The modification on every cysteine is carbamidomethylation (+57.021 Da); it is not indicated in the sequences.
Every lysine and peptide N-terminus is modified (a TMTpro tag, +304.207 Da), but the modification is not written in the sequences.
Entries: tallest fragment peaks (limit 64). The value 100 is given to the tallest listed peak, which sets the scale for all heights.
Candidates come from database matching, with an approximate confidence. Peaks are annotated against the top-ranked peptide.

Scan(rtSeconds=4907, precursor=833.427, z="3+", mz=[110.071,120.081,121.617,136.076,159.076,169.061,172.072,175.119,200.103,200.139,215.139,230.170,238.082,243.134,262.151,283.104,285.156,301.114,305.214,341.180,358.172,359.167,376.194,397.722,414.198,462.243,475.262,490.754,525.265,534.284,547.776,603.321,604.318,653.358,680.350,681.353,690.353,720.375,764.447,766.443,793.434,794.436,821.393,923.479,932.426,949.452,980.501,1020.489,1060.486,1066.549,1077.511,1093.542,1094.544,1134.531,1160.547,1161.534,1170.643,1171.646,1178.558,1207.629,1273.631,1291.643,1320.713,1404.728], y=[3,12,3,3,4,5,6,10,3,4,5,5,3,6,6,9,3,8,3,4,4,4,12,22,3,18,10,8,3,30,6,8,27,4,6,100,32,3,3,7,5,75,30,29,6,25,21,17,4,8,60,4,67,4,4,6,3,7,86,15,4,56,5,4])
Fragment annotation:
175.119  y1 +R
262.151  y2 +S
376.194  y3 +N
475.262  y4 +V
603.321  y5 +Q
690.353  y6 +S
821.393  y7 +M
949.452  y8 +Q
1020.489  y9 +A
1077.511  y10 +G
1178.558  y11 +T
1291.643  y12 +I
1404.728  y13 +I
534.284  b3 +GGD
681.353  b4 +F
794.436  b5 +L
923.479  b6 +E
980.501  b7 +G
1094.544  b8 +N
1207.629  b9 +I
1320.713  b10 +I
359.167  y3-NH3
932.426  y8-NH3
1060.486  y10-NH3
1160.547  y11-H2O
1161.534  y11-NH3
1273.631  y12-H2O
653.358  a4
766.443  a5
1066.549  a8
159.076  TG internal
172.072  GN internal
200.103  AQ internal
215.139  IT internal
243.134  LE internal
283.104  EGN-H2O internal
285.156  GNI internal
301.114  EGN internal
358.172  TGAQ internal
414.198  LEGN internal
120.081  imm. F
305.214  cleaved tag
Peptide: GGDFLEGNIITGAQMSQVNSR (firm, 99%)
Modified residues: only the fixed ones | Cleavages seen: 18 of 20 | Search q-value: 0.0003 | Stretches of unproven order: G1-D3

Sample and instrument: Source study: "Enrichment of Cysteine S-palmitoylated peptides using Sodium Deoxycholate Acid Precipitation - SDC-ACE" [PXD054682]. The study's record names Acyrthosiphon pisum and Mus musculus. The sample: material: tissue membrane protein fraction (pooled TMT mix of six tissues); tmt channels: kidney, heart, brain, liver, brown adipose tissue, white adipose tissue (2 replicates each), tissue mixture; extract: SDC-ACE enriched de-palmitoylated peptides; method: TMTpro labelling, high pH RP fractionation, Orbitrap Exploris 480, HCD; fraction: high pH fraction 05. The digest was prepared with trypsin. How were the ions fragmented? By HCD.